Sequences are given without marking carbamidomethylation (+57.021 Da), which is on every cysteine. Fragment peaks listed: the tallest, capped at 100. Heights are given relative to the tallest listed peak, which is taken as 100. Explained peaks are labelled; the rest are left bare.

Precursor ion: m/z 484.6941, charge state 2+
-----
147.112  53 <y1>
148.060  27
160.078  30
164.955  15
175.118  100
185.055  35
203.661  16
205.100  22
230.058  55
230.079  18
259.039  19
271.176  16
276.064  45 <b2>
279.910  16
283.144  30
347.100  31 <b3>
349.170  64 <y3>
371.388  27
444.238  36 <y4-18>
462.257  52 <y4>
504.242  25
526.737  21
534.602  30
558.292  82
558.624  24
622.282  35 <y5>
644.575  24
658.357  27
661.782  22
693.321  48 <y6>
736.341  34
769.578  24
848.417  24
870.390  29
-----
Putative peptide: CDACLSDK, probability 99%
Mods: only the fixed ones | Matched intensity: 31% | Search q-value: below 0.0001 | Protein's organism: Homo sapiens | Precursor neutral mass: 967.374 Da

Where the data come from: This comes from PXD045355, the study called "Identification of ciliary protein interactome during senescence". The biological source of the sample is Homo sapiens. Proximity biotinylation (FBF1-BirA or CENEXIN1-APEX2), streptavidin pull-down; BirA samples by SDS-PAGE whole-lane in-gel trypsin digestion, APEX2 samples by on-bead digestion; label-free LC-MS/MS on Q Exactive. Recorded for this sample: strain: RPTEC/TERT1; material: renal proximal tubular epithelial cells; genotype: APEX2 only; extract: streptavidin enrichment of biotinylated proteins. For digestion, trypsin was used. The mass spectrometer was Q Exactive.